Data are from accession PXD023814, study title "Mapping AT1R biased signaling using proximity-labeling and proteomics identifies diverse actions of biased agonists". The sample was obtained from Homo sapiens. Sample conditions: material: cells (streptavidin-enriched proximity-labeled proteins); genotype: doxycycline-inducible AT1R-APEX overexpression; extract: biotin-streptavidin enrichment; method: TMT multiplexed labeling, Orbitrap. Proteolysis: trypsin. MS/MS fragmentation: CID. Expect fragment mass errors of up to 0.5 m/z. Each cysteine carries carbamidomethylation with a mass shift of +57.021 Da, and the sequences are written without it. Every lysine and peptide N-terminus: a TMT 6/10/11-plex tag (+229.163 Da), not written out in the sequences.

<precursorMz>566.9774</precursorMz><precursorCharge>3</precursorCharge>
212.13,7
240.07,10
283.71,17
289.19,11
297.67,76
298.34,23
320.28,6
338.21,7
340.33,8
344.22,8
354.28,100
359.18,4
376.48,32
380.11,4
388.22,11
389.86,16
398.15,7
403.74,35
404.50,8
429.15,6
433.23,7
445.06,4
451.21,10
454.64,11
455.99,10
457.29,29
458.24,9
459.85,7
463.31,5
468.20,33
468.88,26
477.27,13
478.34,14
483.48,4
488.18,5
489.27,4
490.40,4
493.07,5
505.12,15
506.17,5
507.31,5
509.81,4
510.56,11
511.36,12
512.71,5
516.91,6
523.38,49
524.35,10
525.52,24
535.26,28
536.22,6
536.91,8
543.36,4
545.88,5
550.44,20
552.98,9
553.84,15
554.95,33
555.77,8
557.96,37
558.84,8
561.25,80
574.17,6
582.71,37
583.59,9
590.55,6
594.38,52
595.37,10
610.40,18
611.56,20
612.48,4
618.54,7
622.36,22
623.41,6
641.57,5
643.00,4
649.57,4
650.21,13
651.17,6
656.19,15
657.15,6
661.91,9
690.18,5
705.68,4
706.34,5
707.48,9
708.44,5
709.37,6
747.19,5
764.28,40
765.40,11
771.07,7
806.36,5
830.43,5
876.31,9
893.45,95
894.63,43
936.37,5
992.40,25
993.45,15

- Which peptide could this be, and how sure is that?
  * NLHLVENDFVGGR 99%

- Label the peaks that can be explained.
  354.28 b4^2, 893.45 y8, 561.25 p-H2O^3, 297.67 b3^2, 594.38 b3, 894.63 y8 iso1, 764.28 y7, 582.71 b8^2, 403.74 b5^2, 468.20 b6^2, 457.29 b2, 535.26 y5, 992.40 y9, 525.52 b7^2, 993.45 y9 iso1, 656.19 b9^2, 650.21 y6, 388.22 y4, 765.40 y7 iso1, 289.19 y3, 595.37 b3 iso1, 707.48 b4, 458.24 b2 iso1, 344.22 b1, 651.17 y6 iso1, 536.22 y5 iso1, 806.36 b5, 708.44 b4 iso1

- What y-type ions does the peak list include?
  y3, y4, y5, y6, y7, y8 and y9.

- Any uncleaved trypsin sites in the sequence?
  None.

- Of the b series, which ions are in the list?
  b1, b2, b3, b4, b5, b6, b7, b8 and b9.

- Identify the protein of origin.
  Plakophilin-2 (PKP2, Q99959), residues 89 to 101.